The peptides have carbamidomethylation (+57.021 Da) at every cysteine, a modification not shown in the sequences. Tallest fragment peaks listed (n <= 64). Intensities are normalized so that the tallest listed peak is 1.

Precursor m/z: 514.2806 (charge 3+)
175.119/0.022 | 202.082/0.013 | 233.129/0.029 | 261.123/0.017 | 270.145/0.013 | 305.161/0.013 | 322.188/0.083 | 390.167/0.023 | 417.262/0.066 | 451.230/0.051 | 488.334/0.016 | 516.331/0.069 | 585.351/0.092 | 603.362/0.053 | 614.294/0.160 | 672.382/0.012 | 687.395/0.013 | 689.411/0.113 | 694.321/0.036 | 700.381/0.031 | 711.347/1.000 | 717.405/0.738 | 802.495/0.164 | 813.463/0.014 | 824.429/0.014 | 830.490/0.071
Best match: RLFVSNIPYEFR (firm, 99%)
Mass error: +0.1 ppm
Share of listed intensity explained: 99%
Cleavages seen: 9 of 11
Measured neutral mass: 1539.820 Da
Marked peaks: 175.119 is y1, 322.188 is y2, 451.230 is y3, 614.294 is y4, 711.347 is y5, 824.429 is y6, 417.262 is b3, 516.331 is b4, 603.362 is b5, 717.405 is b6, 830.490 is b7, 305.161 is y2-17, 694.321 is y5-17, 585.351 is b5-18, 700.381 is b6-17, 813.463 is b7-17, 488.334 is a4, 689.411 is a6, 802.495 is a7, 202.082 is internal SN, 233.129 is internal PY-28, 261.123 is internal PY, 390.167 is internal PYE

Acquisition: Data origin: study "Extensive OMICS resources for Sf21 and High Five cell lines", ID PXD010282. Species in the dataset: Spodoptera frugiperda and Trichoplusia ni. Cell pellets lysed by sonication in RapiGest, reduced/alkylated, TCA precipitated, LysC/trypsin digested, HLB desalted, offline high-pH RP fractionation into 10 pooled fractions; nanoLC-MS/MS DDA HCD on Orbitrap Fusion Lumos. The enzyme used for digestion was trypsin. Fragment m/z values are singly charged equivalents where a charge could be assigned, and as recorded otherwise.